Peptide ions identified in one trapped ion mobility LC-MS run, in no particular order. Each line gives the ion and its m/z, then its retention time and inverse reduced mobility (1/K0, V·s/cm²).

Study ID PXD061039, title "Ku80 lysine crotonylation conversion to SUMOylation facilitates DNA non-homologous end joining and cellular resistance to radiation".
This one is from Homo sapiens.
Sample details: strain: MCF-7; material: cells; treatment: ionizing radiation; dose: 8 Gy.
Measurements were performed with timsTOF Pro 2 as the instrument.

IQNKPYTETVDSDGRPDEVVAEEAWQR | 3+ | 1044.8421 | 35.3 min | 1.063
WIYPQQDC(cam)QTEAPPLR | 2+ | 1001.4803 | 41.9 min | 1.169
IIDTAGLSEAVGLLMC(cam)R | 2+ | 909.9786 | 81.3 min | 1.154
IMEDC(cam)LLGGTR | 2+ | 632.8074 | 32.0 min | 0.940
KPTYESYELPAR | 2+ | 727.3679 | 17.2 min | 1.009
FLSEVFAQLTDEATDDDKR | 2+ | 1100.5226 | 69.5 min | 1.352
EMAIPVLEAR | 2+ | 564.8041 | 47.4 min | 0.884
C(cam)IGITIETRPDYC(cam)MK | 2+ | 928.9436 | 37.2 min | 1.158
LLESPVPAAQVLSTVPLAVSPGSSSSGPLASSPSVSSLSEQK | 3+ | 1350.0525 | 81.1 min | 1.175
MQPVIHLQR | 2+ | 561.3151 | 16.5 min | 0.913
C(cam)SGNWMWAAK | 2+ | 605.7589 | 30.6 min | 0.900
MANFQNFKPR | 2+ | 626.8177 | 16.9 min | 0.998
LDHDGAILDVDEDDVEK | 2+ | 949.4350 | 33.8 min | 1.146
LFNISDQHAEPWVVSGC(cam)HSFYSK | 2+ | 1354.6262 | 51.5 min | 1.352
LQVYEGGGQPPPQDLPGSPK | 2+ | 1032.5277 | 33.3 min | 1.169
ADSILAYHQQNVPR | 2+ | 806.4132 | 20.0 min | 1.146
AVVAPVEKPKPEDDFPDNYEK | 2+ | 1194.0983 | 25.9 min | 1.281
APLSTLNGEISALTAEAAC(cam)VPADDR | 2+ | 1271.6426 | 76.3 min | 1.317
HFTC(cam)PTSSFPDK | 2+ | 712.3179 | 14.5 min | 0.990
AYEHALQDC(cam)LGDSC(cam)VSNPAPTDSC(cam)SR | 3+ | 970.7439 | 30.0 min | 1.027
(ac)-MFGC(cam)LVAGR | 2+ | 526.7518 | 65.0 min | 0.871
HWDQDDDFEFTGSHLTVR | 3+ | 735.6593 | 39.9 min | 0.993
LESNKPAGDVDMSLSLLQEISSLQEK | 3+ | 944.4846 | 78.5 min | 1.054
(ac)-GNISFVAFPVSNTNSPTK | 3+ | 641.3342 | 60.2 min | 0.860
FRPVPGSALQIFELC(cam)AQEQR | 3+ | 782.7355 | 63.5 min | 0.926
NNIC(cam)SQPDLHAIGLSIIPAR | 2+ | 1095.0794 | 58.9 min | 1.278
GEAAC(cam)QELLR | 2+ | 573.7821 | 14.6 min | 0.893
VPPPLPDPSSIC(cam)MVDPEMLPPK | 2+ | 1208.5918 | 75.9 min | 1.289
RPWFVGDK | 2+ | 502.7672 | 15.2 min | 0.829
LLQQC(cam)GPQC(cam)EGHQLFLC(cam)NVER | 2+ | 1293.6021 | 38.7 min | 1.341
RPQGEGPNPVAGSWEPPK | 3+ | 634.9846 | 21.6 min | 0.820
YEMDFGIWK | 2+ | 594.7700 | 59.1 min | 0.915
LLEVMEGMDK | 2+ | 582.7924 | 39.5 min | 0.900
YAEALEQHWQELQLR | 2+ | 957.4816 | 47.3 min | 1.205
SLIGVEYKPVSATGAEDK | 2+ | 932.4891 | 29.8 min | 1.165
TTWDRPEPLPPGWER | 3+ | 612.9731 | 38.0 min | 0.828
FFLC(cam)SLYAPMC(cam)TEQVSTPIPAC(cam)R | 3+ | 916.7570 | 77.0 min | 1.000
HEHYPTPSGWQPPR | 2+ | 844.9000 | 16.0 min | 1.070
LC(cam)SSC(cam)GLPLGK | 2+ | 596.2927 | 21.8 min | 0.911
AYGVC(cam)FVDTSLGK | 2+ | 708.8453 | 45.0 min | 1.008
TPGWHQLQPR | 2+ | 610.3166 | 12.2 min | 0.909
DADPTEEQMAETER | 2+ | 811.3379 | 14.0 min | 1.026
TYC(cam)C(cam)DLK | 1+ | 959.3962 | 6.5 min | 1.111
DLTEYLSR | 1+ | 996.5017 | 37.5 min | 1.170
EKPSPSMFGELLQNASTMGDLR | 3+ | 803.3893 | 74.1 min | 0.967
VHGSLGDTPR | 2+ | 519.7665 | 1.3 min | 0.864
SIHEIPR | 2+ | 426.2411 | 4.5 min | 0.820
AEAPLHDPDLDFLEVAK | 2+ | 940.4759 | 59.3 min | 1.185
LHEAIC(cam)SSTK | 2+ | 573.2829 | 0.5 min | 0.898
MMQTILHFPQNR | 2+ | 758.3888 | 36.4 min | 1.061
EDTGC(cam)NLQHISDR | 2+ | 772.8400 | 8.7 min | 1.028
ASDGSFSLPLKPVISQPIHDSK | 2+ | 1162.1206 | 47.0 min | 1.299
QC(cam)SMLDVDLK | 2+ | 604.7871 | 35.7 min | 0.941